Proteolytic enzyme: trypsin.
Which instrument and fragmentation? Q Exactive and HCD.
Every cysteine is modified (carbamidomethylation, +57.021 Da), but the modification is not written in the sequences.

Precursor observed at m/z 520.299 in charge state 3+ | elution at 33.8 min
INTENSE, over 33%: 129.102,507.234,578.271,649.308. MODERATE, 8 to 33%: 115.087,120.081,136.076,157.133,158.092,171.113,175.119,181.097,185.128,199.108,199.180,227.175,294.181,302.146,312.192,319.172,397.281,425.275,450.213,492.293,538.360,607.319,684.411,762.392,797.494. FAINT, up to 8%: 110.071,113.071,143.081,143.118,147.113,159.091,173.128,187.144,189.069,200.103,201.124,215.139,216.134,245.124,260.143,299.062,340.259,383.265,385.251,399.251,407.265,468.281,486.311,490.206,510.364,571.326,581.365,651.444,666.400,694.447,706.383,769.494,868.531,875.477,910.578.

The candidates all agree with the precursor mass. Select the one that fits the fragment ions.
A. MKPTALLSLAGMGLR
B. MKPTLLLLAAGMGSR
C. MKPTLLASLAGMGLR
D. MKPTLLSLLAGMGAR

Choose B, MKPTLLLLAAGMGSR.

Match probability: 98%
Peak identities:
507.23,y5
649.31,y7
578.27,y6
797.49,b7
762.39,y8
319.17,y3
425.28,internal PTLL
175.12,y1
684.41,b6
312.19,internal PTL
294.18,internal PTL-H2O
450.21,y4
227.18,internal LL
199.18,internal LL-CO
538.36,internal PTLLL
302.15,y3-NH3
171.11,internal PT-CO
158.09,y1-NH3
181.10,internal PT-H2O
185.13,internal LA
115.09,internal AA-CO
157.13,internal LA-CO
199.11,internal PT
875.48,y9
490.21,y5-NH3
260.14,b2
910.58,b8
143.08,internal AA
571.33,b5
399.25,b7 2+
651.44,internal PTLLLL
200.10,internal AAG
187.14,internal TL-CO
189.07,internal GM
340.26,internal LLL
666.40,b6-H2O
215.14,internal TL
245.12,y2-NH3